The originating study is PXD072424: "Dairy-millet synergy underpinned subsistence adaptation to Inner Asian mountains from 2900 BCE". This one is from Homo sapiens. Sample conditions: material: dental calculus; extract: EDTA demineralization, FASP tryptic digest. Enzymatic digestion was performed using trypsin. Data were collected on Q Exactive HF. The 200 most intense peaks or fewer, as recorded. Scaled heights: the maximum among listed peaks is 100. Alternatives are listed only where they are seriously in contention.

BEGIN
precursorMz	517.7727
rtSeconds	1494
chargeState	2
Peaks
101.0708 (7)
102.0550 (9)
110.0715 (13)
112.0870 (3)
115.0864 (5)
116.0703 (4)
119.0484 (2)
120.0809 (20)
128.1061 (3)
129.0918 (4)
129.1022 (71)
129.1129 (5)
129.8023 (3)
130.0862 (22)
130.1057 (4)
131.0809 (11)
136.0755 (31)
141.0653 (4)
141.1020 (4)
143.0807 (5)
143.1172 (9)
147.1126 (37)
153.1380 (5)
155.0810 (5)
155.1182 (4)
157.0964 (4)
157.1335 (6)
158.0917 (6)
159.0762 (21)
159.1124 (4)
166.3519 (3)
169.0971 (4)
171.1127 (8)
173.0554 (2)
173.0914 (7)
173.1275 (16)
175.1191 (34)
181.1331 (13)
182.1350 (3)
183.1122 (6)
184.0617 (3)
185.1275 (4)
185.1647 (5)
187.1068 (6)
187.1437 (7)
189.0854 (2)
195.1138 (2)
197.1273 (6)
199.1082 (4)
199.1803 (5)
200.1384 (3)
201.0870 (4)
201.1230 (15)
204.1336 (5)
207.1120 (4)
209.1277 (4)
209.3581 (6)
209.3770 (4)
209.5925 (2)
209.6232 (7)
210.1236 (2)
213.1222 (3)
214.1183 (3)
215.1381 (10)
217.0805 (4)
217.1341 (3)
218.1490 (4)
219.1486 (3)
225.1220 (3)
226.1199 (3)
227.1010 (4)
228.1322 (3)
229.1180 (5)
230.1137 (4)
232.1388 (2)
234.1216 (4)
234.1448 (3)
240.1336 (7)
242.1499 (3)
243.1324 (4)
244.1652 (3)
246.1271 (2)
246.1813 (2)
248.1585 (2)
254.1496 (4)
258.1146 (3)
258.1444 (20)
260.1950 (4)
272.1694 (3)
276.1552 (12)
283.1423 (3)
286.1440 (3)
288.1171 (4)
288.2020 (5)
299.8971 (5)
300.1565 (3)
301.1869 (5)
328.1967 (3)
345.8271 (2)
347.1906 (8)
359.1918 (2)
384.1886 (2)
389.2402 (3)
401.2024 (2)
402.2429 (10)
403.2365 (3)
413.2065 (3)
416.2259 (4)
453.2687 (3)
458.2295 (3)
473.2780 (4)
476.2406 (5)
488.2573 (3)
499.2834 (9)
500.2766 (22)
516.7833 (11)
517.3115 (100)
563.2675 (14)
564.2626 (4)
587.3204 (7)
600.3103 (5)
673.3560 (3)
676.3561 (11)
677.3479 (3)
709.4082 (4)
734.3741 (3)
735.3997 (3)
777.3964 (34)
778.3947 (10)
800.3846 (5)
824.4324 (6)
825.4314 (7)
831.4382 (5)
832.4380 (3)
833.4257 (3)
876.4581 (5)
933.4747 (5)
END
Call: ASVTLSEAEK (0.99)
PTMs: none
Formula: C43H75N11O18
Error: +1.6 ppm
Explained intensity: 30%
Interpreted peaks:
mz,ion
147.1126,y1
276.1552,y2
347.1906,y3
476.2406,y4
563.2675,y5
676.3561,y6
777.3964,y7
876.4581,y8
159.0762,b2
258.1444,b3
359.1918,b4
129.1022,y1-H2O
130.0862,y1-NH3
458.2295,y4-H2O
141.0653,b2-H2O
240.1336,b3-H2O
131.0809,a2
288.1171,internal-SEA
401.2024,internal-LSEA
102.0550,immonium E
778.3947,y7 13C